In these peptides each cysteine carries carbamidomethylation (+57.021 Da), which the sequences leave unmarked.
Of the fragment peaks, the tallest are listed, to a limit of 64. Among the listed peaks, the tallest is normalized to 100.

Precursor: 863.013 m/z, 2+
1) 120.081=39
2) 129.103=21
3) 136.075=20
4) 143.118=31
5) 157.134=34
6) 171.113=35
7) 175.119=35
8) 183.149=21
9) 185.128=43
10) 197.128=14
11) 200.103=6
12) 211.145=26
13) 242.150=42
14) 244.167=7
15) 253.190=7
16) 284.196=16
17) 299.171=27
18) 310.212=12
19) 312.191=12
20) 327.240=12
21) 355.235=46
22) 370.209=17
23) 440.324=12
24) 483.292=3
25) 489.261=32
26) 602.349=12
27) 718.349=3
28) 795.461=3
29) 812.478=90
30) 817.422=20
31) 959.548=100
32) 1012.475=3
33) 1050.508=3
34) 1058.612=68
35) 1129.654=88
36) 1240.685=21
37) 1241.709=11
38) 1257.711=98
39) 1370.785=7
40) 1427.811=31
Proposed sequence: ALLGIQAVFPIIGWAR, probability 99%
Modifications: none | Molecular formula: C84H133N21O18 | Calculated monoisotopic mass: 1724.0137 Da | Bonds covered: 10 of 15 | Observed mass: 1724.011 Da
Peak assignments:
1) 120.081=39 imm(F)
2) 129.103=21 unassigned
3) 136.075=20 unassigned
4) 143.118=31 internal LG-CO
5) 157.134=34 a_2
6) 171.113=35 internal LG
7) 175.119=35 y_1
8) 183.149=21 internal PI-CO
9) 185.128=43 b_2
10) 197.128=14 unassigned
11) 200.103=6 internal QA
12) 211.145=26 internal PI
13) 242.150=42 internal IQ
14) 244.167=7 unassigned
15) 253.190=7 unassigned
16) 284.196=16 internal LLG
17) 299.171=27 internal GIQ
18) 310.212=12 unassigned
19) 312.191=12 unassigned
20) 327.240=12 a_4
21) 355.235=46 b_4
22) 370.209=17 internal GIQA
23) 440.324=12 unassigned
24) 483.292=3 unassigned
25) 489.261=32 y_4
26) 602.349=12 unassigned
27) 718.349=3 unassigned
28) 795.461=3 unassigned
29) 812.478=90 y_7
30) 817.422=20 unassigned
31) 959.548=100 y_8
32) 1012.475=3 unassigned
33) 1050.508=3 unassigned
34) 1058.612=68 y_9
35) 1129.654=88 y_10
36) 1240.685=21 y_11-NH3
37) 1241.709=11 unassigned
38) 1257.711=98 y_11
39) 1370.785=7 y_12
40) 1427.811=31 y_13

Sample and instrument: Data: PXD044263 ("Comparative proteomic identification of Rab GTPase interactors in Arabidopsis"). Organism of origin: Arabidopsis thaliana. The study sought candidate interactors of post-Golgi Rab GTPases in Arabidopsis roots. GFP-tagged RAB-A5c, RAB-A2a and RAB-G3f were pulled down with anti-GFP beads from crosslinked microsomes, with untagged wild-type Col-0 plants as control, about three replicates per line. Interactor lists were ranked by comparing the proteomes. Digest: trypsin. Spectrometer: Q Exactive.